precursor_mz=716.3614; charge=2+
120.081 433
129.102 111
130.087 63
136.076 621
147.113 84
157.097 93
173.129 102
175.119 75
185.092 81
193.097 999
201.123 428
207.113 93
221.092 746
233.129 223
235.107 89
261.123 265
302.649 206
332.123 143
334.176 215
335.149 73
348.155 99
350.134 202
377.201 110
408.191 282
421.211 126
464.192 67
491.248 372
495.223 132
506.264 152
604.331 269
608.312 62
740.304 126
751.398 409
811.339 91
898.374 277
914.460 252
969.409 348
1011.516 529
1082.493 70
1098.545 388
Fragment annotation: 120.081 [imm(F)] | 129.102 [y1-H2O] | 130.087 [y1-NH3] | 136.076 [imm(Y)] | 147.113 [y1] | 157.097 [internal SP-CO] | 173.129 [internal IS-CO] | 185.092 [internal SP] | 193.097 [a2] | 201.123 [internal IS] | 221.092 [b2] | 233.129 [internal PY-CO] | 261.123 [internal PY] | 334.176 [b3] | 348.155 [internal SPY] | 377.201 [y3] | 408.191 [internal PYF] | 421.211 [b4] | 491.248 [y4] | 495.223 [internal SPYF] | 506.264 [y8++] | 604.331 [y5] | 751.398 [y6] | 914.460 [y7] | 1011.516 [y8] | 1098.545 [y9]
Leading candidate: GYISPYFINTEK
Certainty: 99%
Modifications: none; Monoisotopic mass: 1430.7082 Da; Matched intensity: 80%; Backbone bonds with an ion: 9 of 11; From protein: Heat shock protein 60 (EmuJ_001190900, A0A068XUP7); Position in protein: 218-229; Taxon: Echinococcus multilocularis; Observed mass: 1430.708 Da; Order taken from the database: G1-Y2, T10-E11
Probably co-isolated: FSDIASAFEEC(+57.02)R, 2+, precursor 716.31. Ions: 175.119 [y1] | 235.107 [b2] | 335.149 [y2] | 350.134 [b3] | 464.192 [y3] | 740.304 [y5] | 811.339 [y6] | 898.374 [y7] | 969.409 [y8] | 1082.493 [y9]

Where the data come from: Source organism: Echinococcus multilocularis. Sample conditions: material: metacestode vesicle tissue; method: nanoLC C18, Q Exactive, data-dependent label-free. Enzymatic digestion was performed using trypsin. The method of fragmentation was HCD.